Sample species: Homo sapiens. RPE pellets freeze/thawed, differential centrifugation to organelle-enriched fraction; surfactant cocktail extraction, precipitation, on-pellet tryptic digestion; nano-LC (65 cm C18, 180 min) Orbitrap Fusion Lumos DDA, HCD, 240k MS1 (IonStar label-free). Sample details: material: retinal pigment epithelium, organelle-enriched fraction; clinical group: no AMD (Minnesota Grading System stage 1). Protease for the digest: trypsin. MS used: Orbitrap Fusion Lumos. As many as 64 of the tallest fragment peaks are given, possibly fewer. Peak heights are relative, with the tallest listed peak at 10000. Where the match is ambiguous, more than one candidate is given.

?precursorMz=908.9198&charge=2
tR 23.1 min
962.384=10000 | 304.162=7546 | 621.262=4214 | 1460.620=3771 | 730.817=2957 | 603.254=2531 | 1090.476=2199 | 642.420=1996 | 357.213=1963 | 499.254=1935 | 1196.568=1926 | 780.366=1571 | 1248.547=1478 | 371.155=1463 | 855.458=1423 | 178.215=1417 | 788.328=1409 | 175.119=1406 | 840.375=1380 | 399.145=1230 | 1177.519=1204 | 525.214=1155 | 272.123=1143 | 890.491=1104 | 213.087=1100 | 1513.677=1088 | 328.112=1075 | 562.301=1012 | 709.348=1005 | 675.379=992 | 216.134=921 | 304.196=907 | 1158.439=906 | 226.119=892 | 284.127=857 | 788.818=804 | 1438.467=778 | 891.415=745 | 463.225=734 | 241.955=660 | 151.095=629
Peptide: IKDPDASKPEDW[Oxidation]DER 75%
Measured neutral mass: 1815.825 Da
Annotation: 175.12 y1 | 213.09 DP internal | 216.13 SK internal | 304.16 y2 | 328.11 DPD internal | 357.21 b3 | 371.16 PDAS internal | 603.25 y4-H2O | 621.26 y4 | 709.35 b7-H2O | 730.82 y12++ | 788.33 y13++ | 855.46 b8 | 962.38 y7 | 1090.48 y8 | 1177.52 y9 | 1196.57 b11 | 1248.55 y10 | 1460.62 y12 | 1513.68 b13